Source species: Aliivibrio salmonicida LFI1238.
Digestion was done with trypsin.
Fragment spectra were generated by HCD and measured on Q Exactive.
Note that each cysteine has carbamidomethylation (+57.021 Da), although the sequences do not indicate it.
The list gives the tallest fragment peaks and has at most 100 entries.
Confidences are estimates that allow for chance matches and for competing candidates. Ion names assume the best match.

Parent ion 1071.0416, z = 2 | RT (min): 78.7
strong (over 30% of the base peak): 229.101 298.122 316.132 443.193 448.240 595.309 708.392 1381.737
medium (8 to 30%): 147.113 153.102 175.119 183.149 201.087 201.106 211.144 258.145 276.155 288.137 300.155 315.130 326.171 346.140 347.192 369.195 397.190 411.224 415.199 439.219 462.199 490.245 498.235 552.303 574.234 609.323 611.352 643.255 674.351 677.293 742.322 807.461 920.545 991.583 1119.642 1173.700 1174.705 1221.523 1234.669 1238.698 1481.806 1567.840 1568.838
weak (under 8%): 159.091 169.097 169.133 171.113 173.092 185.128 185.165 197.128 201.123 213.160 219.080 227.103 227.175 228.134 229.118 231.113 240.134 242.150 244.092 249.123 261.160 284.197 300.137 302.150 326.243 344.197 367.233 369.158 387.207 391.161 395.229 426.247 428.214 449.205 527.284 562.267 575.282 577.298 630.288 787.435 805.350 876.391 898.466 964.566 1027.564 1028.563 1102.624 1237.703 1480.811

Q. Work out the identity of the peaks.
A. y1 at 147.11, y2 at 276.16, y3 at 347.19, y4 at 448.24, y5 at 595.31, y6 at 708.39, y7 at 807.46, y8 at 920.55, y9 at 991.58, y10 at 1119.64, y11 at 1234.67, y12 at 1381.74, y13 at 1480.81, y14 at 1567.84, y16++ at 898.47, b3 at 346.14, b4 at 443.19, b5 at 574.23, b11 at 1221.52, y2-H2O at 258.15, y5-H2O at 577.30, y10-NH3 at 1102.62, y11-NH3++ at 609.32, b6-H2O at 643.26, b7-H2O at 742.32, a4 at 415.20, internal-ALV at 284.20, internal-PMS-H2O at 298.12, internal-APM at 300.14, internal-DQA at 315.13, internal-PMS at 316.13, internal-LVI at 326.24, internal-FDQ at 391.16, internal-DQAL at 428.21, internal-SVFD at 449.21, internal-FDQA at 462.20, internal-PMSVF at 562.27, internal-PMSVFD at 677.29, y13 iso1 at 1481.81, y14 iso1 at 1568.84

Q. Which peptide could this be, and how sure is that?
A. {"[-17.0265]-QYAPMSVFDQALVIFTAEK": "probable"}